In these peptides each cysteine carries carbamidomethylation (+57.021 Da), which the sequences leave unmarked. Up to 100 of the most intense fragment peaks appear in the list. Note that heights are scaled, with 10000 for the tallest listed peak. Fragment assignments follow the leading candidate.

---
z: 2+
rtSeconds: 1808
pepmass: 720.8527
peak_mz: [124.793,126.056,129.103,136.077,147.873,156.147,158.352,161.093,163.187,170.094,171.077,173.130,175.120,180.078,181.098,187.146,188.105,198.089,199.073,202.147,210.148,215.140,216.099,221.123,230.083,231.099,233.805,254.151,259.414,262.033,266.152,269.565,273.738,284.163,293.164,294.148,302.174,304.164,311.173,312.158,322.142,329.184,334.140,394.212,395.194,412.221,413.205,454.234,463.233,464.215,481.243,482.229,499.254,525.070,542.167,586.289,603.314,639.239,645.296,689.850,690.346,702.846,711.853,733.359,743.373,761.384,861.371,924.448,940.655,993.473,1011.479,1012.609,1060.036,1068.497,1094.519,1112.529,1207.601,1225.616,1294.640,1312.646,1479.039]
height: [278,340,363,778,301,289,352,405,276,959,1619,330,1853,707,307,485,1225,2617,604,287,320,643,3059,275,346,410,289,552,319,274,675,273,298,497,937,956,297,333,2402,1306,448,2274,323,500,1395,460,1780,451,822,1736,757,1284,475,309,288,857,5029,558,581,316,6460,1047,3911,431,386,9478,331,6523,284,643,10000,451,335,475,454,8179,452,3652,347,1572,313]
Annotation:
y1 175.120
y2 304.164
y5 603.314
y6 690.346
y7 761.384
y8 924.448
y9 1011.479
y10 1112.529
y11 1225.616
y12 1312.646
b2 216.099
b3 329.184
y5-NH3 586.289
y7-H2O 743.373
y9-H2O 993.473
y10-H2O 1094.519
y11-H2O 1207.601
y12-H2O 1294.640
b2-H2O 198.089
b2-NH3 199.073
b3-H2O 311.173
b3-NH3 312.158
b4-H2O 412.221
b4-NH3 413.205
b5-H2O 499.254
b7-H2O 733.359
a2 188.105
parent-H2O^2 711.853
internal-LT-CO 187.146
internal-LT 215.140
internal-TE 231.099
internal-SLT-H2O 284.163
internal-SLT 302.174
internal-SYA 322.142
immonium Y 136.077
Peptide candidates:
1) QSLTSYASPTTER (0.99)
Molecular formula: C60H97N17O24; Precursor error: +1.1 ppm; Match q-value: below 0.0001; Protein match: Dynactin subunit 1 (LOC113492373, A0A7E5VBP3); Location: 145-157; Species: Trichoplusia ni; Residues the ladder does not order: P9-T11

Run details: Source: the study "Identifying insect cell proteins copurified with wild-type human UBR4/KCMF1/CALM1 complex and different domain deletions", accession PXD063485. Sampled organism(s): Trichoplusia ni. Protein cleavage by trypsin. The peptide ions were fragmented by HCD; the mass spectrometer was Orbitrap Exploris 480.